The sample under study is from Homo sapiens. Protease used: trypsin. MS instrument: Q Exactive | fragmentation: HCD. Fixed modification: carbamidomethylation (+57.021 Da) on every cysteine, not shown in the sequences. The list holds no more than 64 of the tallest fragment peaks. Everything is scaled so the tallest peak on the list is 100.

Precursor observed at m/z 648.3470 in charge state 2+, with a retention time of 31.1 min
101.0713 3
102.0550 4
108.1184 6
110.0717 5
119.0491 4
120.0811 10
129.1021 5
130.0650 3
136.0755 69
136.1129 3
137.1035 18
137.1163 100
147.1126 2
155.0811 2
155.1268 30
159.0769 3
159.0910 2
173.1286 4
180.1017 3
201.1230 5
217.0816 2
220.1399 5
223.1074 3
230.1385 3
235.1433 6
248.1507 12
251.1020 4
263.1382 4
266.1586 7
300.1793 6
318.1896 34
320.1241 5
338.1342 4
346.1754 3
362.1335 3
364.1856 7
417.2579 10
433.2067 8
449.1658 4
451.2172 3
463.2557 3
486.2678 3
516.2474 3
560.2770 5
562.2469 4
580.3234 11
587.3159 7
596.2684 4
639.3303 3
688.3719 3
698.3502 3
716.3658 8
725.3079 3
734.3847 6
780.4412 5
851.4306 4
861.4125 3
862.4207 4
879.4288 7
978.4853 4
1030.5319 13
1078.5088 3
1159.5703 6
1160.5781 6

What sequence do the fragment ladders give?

The precursor sits at m/z 648.3470 with charge 2+, so the neutral mass is 1294.679 Da.

y ions: C-terminus first, starting mass water plus a proton (19.018):
y1 155.1268: +136.1090 = K(+8.01)
y2 318.1896: +163.0628 = Y
y3 417.2579: +99.0683 = V
y4 580.3234: +163.0655 = Y
y6 780.4412: +200.1178 = a mass that would fit L/I + S, or T + V
y8 1030.5319: +250.0907 = a mass that would fit S + Y
y9 1159.5703: +129.0384 = E
Step from the last y ion to MH+: 136.12 = K(+8.01)

b-ion series, N-terminus onward, starting at 1.007 (a proton):
b2 266.1586: +265.1513 = a mass that would fit H + K
b4 516.2474: +250.0888 = a mass that would fit S + Y
b6 716.3658: +200.1184 = a mass that would fit L/I + S, or T + V
b7 879.4288: +163.0630 = Y
b8 978.4853: +99.0565 = V
Step from the last b ion to MH+ less water: 299.19 = residues not identified by this step

So far the sequence reads K(+8)E<gap 250.0888><gap 200.1184>YVYK(+8), with masses in place of the unread parts.

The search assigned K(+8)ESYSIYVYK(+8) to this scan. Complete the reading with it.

Gap 250.0888 -> SY (250.095)
Gap 200.1184 -> SI (200.116)
Whole peptide: calculated 1294.678 Da, measured 1294.679.

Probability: 99%
Identified fragments: 155.1268 y1 +K(+8), 318.1896 y2 +Y, 417.2579 y3 +V, 580.3234 y4 +Y, 780.4412 y6 +SI, 1030.5319 y8 +SY, 1159.5703 y9 +E, 266.1586 b2 +K(+8)E, 516.2474 b4 +SY, 716.3658 b6 +SI, 879.4288 b7 +Y, 978.4853 b8 +V, 137.1163 y1-H2O, 300.1793 y2-H2O, 463.2557 y7-H2O++, 248.1507 b2-H2O, 698.3502 b6-H2O, 861.4125 b7-H2O, 862.4207 b7-NH3, 688.3719 a6, 639.3303 parent-H2O++, 173.1286 internal SI-CO, 201.1230 internal SI, 217.0816 internal ES, 223.1074 internal SY-CO, 235.1433 internal YV-CO, 251.1020 internal SY, 263.1382 internal YV, 320.1241 internal SYS-H2O, 338.1342 internal SYS, 346.1754 internal YSI-H2O, 364.1856 internal YSI, 451.2172 internal SYSI, 102.0550 imm. E, 136.0755 imm. Y, 1160.5781 y9 isotope